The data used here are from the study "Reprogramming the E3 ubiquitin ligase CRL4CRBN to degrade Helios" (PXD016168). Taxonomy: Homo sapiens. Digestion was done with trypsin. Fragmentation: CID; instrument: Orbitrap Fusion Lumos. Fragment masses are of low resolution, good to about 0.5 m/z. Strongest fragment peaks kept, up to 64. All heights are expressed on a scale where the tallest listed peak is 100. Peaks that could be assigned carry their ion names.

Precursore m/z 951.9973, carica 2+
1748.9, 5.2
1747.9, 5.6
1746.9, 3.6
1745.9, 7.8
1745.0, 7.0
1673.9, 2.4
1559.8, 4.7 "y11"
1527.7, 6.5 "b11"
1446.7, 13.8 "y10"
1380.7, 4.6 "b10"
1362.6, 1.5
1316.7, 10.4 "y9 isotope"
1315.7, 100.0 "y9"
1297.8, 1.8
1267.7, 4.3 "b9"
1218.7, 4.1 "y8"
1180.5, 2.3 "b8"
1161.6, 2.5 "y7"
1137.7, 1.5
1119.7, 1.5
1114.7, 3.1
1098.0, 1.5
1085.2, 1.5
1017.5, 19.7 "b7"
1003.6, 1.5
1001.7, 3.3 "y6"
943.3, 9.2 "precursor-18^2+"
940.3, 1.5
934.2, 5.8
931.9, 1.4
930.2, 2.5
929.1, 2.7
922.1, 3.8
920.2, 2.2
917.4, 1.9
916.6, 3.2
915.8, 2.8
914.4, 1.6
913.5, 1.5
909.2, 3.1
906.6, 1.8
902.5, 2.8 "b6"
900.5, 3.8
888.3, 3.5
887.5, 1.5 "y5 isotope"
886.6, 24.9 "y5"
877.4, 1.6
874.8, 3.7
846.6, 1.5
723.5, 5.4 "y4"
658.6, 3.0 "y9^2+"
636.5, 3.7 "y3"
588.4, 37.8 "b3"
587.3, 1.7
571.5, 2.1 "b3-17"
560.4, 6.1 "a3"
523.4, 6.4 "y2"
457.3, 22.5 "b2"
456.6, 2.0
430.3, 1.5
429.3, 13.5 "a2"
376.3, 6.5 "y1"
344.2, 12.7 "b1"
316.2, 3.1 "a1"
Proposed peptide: [TMT6plex]-NLMPGC[Carbamidomethyl]DYSLFK[TMT6plex] (almost certain)
Modified residues: a TMT 6/10/11-plex tag on the N-terminus, carbamidomethylation on C6 and a TMT 6/10/11-plex tag on K12
Formula: C80[13C]8H137N17[15N]2O23S2
Calculated monoisotopic mass: 1901.9785 Da
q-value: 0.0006
From protein: Eukaryotic translation initiation factor 4E (EIF4E, P06730)
Taxon: Homo sapiens
Measured neutral mass: 1901.980 Da
Stretches of unproven order: none